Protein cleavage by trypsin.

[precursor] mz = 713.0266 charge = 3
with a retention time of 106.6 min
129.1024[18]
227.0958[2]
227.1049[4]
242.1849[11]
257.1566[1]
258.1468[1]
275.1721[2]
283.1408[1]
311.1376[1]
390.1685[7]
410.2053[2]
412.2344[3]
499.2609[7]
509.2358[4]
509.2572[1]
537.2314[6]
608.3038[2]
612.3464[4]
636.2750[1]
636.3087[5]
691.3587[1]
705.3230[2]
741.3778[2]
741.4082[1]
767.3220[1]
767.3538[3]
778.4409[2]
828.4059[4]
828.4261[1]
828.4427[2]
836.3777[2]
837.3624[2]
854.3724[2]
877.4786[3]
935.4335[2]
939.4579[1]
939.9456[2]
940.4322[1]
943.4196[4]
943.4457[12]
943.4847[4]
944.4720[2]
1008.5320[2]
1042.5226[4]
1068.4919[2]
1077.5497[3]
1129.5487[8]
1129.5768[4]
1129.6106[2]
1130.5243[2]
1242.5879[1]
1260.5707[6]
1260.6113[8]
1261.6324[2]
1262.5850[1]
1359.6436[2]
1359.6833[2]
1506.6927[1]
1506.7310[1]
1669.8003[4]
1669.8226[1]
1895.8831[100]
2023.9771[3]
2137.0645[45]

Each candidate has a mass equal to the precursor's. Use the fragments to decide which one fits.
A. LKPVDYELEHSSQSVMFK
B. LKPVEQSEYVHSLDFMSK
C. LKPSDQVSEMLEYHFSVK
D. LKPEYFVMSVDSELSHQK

D (LKPEYFVMSVDSELSHQK). Number of matched b and y ions: 3 for A, 3 for B, 3 for C and 18 for D.

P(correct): 99%
Interpreted peaks: [(129.1024, "y1-H2O"), (227.1049, "int PE"), (242.1849, "b2"), (258.1468, "y2-NH3"), (275.1721, "y2"), (311.1376, "int YF"), (390.1685, "int PEY"), (410.2053, "int YFV"), (412.2344, "y3"), (499.2609, "y4"), (537.2314, "int PEYF"), (612.3464, "y5"), (741.3778, "y6"), (828.4261, "y7"), (877.4786, "b7"), (939.4579, "y16-H2O++"), (939.9456, "y16-NH3++"), (943.4457, "y8"), (1008.5320, "b8"), (1042.5226, "y9"), (1077.5497, "b9-H2O"), (1129.5487, "y10"), (1242.5879, "y11-H2O"), (1260.5707, "y11"), (1359.6436, "y12"), (1506.7310, "y13"), (1669.8003, "y14"), (1895.8831, "y16"), (2023.9771, "y17"), (2137.0645, "p")]